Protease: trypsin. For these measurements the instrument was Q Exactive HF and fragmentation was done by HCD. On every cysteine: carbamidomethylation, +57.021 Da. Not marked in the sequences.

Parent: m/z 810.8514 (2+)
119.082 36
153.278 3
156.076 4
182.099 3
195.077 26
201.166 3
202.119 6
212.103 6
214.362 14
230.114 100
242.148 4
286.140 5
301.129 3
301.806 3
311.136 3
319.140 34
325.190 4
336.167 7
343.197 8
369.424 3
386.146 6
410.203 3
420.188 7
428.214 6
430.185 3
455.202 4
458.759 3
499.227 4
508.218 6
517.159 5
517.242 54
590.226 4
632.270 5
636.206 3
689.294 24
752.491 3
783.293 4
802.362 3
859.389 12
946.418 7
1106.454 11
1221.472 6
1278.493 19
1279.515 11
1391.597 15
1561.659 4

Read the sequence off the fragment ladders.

Converting the precursor at m/z 810.8514 (2+) to neutral mass gives 1619.688 Da.

The y series is read from the C-terminus and starts from water plus a proton (19.018):
y2 319.140: +300.122 = a gap consistent with H + Y, or N + W
y3 420.188: +101.048 = T
y4 517.242: +97.054 = P
y5 632.270: +115.028 = D
y6 689.294: +57.024 = G
y7 802.362: +113.068 = L/I
y8 859.389: +57.027 = G
y9 946.418: +87.029 = S
y10 1106.454: +160.036 = C(+57.02)
y11 1221.472: +115.018 = D
y12 1278.493: +57.021 = G
y13 1391.597: +113.104 = L/I
Subtract the last y ion from the whole peptide (MH+): 229.10 = a gap consistent with Q + T

For the b series, read from the N-terminus and start from a proton (1.007):
b2 230.114: +229.107 = a gap consistent with Q + T
b3 343.197: +113.083 = L/I

What the steps support is [gap 229.107]LGDCSGLGDPT[gap 300.122]; they leave the rest open. L stands for leucine or isoleucine, which have the same mass.

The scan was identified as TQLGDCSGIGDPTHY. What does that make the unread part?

229.107 = TQ (calculated 229.106)
300.122 = HY (calculated 300.122)
Peptide mass: 1619.689 Da (calculated).

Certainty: confident
Ions assigned:
202.119,a2
212.103,b2-H2O
230.114,b2
242.148,internal-QL
286.140,internal-LGD
301.129,y2-H2O
319.140,y2
325.190,b3-H2O
336.167,internal-PTH
343.197,b3
420.188,y3
499.227,y4-H2O
517.242,y4
632.270,y5
689.294,y6
802.362,y7
859.389,y8
946.418,y9
1106.454,y10
1221.472,y11
1278.493,y12
1391.597,y13